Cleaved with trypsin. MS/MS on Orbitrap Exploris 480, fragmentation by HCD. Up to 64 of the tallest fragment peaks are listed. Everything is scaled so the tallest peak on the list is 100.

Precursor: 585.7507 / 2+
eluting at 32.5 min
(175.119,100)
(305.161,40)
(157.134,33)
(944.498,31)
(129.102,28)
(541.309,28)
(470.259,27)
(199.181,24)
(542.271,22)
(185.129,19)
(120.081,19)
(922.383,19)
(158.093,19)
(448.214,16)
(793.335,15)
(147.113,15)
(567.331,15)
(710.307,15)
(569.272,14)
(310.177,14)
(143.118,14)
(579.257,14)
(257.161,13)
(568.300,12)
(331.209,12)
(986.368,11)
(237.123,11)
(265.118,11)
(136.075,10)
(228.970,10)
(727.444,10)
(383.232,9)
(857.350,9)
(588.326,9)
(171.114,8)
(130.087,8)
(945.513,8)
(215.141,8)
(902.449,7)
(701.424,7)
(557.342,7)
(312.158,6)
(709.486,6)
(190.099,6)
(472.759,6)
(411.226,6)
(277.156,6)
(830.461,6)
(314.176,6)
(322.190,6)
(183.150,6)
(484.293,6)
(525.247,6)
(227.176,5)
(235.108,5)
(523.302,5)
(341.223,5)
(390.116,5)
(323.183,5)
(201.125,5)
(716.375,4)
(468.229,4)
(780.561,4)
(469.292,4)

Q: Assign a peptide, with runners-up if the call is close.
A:
- ALEM[+15.9949]MMTGDR (95%)

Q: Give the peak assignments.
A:
- y1, 175.12
- a2, 157.13
- b2, 185.13
- y8-CH4SO, 922.38
- y1-NH3, 158.09
- y4, 448.21
- y7-CH4SO, 793.34
- y6, 710.31
- y5, 579.26
- y8, 986.37
- b3, 314.18
Probably mixed in: LINELMRPGK, 2+, precursor 585.84. Ions: y1 147.11, b2 227.18, b4 470.26, y5 588.33, y7 830.46, y8 944.50